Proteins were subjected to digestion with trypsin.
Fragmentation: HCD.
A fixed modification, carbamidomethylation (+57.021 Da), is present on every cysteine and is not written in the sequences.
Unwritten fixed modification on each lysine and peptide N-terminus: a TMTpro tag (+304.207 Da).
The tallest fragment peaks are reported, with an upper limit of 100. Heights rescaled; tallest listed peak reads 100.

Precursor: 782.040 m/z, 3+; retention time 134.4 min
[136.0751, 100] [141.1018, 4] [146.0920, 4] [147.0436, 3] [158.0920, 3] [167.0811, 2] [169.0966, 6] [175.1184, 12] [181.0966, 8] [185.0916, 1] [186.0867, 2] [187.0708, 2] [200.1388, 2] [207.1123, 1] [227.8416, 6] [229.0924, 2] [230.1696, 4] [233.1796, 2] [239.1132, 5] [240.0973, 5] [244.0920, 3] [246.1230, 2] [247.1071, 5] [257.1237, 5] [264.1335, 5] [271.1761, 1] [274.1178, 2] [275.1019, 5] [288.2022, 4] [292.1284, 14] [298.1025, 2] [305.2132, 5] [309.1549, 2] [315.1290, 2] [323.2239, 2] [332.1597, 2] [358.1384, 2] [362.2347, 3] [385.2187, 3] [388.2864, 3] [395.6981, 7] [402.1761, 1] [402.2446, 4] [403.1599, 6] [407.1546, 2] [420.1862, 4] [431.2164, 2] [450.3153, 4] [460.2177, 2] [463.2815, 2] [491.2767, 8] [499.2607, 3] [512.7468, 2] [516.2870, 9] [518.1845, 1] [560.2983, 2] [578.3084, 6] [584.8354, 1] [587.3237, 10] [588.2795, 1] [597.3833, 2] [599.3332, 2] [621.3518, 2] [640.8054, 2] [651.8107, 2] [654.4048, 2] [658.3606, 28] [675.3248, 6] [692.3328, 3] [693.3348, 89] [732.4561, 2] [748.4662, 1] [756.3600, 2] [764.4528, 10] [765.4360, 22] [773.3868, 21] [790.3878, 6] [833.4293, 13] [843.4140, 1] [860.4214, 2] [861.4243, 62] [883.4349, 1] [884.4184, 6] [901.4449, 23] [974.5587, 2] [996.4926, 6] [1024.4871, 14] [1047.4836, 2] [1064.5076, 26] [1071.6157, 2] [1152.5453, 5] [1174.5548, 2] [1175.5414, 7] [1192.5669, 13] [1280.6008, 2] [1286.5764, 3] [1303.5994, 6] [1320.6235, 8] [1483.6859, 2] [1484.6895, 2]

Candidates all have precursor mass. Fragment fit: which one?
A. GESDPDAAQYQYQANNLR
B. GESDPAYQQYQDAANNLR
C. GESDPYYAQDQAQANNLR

Choose B, GESDPAYQQYQDAANNLR.

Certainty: 0.99
Annotated peaks:
imm Y	136.08
internal PA-CO	141.10
y1-NH3+	158.09
internal PA	169.10
y1+	175.12
internal AN	186.09
internal DA	187.07
internal NN	229.09
internal QD	244.09
internal QQ	257.12
internal YQ-CO	264.13
y2-NH3+	271.18
y2+	288.20
internal YQ	292.13
cleaved tag	305.21
internal QDA	315.13
internal PAY	332.16
b1+	362.23
y3-NH3+	385.22
y3+	402.24
internal YQD	407.15
internal YQQ	420.19
internal PAYQ	460.22
a2+	463.28
b2+	491.28
y4-NH3+	499.26
y4+	516.29
b3-H2O+	560.30
b3+	578.31
y5+	587.32
y10-NH3++	588.28
y11-H2O++	651.81
y6+	658.36
b4-H2O+	675.32
b4+	693.33
y7-NH3+	756.36
y7+	773.39
b5+	790.39
a6+	833.43
b6-H2O+	843.41
b6+	861.42
y8-H2O+	883.43
y8-NH3+	884.42
y8+	901.44
a7+	996.49
b7+	1024.49
y9-NH3+	1047.48
y9+	1064.51
b8+	1152.55
y10-H2O+	1174.55
y10-NH3+	1175.54
y10+	1192.57
b9+	1280.60
y11-NH3+	1303.60
y11+	1320.62
y12+	1483.69
y12+ iso1	1484.69